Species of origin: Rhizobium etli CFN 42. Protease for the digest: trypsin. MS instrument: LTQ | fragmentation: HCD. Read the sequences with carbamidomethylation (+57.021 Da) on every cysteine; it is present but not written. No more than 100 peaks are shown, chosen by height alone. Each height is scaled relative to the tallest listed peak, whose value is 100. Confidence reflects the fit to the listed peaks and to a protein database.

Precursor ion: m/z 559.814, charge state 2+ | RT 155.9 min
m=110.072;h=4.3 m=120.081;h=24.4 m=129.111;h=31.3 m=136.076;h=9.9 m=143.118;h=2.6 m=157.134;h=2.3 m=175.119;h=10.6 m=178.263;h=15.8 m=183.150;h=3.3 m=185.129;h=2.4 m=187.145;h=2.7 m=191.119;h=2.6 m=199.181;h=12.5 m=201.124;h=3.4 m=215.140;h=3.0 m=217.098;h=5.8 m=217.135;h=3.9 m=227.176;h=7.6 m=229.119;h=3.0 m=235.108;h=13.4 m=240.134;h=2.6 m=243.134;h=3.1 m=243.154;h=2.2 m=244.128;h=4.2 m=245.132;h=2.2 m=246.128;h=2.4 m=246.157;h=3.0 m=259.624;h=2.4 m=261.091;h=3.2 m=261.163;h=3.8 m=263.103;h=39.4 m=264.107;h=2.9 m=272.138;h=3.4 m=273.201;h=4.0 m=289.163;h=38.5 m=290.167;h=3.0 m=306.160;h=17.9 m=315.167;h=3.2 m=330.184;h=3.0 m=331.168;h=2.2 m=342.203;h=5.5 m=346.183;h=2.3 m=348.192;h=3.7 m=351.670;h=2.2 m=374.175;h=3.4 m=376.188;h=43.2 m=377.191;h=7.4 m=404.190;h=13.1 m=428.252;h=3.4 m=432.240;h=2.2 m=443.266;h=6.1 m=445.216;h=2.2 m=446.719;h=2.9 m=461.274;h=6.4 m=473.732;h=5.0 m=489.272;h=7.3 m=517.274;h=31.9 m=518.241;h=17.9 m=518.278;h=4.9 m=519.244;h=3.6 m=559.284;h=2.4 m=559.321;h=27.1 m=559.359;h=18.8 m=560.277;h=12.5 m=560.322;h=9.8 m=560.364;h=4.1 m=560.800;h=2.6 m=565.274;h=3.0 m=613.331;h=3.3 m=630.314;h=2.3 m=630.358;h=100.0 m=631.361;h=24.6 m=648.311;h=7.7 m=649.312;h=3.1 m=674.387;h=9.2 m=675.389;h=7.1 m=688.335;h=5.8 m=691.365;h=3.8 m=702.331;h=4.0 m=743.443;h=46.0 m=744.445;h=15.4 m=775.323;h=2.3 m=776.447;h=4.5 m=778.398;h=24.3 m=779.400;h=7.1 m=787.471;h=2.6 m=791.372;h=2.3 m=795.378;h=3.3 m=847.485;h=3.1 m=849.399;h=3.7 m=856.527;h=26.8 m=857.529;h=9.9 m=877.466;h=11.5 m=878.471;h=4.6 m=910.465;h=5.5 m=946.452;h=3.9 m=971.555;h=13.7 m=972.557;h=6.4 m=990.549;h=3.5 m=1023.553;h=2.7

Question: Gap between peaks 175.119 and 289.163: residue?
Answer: Delta = 114.044; match: asparagine (N) (residue mass 114.043).

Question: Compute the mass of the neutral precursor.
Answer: The expression (m/z − 1.00728) × 2 evaluates to 1117.613 Da.

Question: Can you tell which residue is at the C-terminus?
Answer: R (arginine).

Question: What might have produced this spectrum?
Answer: FDLILLDNR - 99%

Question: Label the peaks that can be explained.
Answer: 120.081 -> imm. F, 175.119 -> y1+, 199.181 -> internal LI-CO, 201.124 -> internal DL-CO, 227.176 -> internal LI, 229.119 -> internal DL, 235.108 -> a2+, 263.103 -> b2+, 264.107 -> b2+ 13C, 272.138 -> y2-NH3+, 289.163 -> y2+, 290.167 -> y2+ 13C, 342.203 -> internal DLI, 348.192 -> a3+, 376.188 -> b3+, 377.191 -> b3+ 13C, 404.190 -> y3+, 461.274 -> a4+, 489.272 -> b4+, 517.274 -> y4+, 518.278 -> y4+ 13C, 613.331 -> y5-NH3+, 630.358 -> y5+, 631.361 -> y5+ 13C, 743.443 -> y6+, 744.445 -> y6+ 13C, 856.527 -> y7+, 857.529 -> y7+ 13C, 971.555 -> y8+, 972.557 -> y8+ 13C